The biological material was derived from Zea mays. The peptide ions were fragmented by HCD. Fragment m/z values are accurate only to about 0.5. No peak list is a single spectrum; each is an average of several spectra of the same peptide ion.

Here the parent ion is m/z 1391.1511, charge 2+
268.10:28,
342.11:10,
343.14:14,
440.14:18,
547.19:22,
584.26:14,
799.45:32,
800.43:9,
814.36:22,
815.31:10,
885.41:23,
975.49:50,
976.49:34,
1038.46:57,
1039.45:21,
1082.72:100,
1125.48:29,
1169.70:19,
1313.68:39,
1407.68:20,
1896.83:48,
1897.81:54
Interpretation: ATTSDAAPVAPVEEESTSPAAAEEEPPK - 90%
Modifications: none
Ions assigned: 1082.72 y21 2+; 1038.46 y10; 1897.81 y18 isotope; 975.49 y19-H2O 2+; 1896.83 y18; 1313.68 y13; 799.45 y7; 1125.48 y11; 885.41 b10; 547.19 b6; 814.36 b9; 1039.45 y10 isotope; 343.14 b4-H2O; 815.31 b9 isotope; 800.43 y7 isotope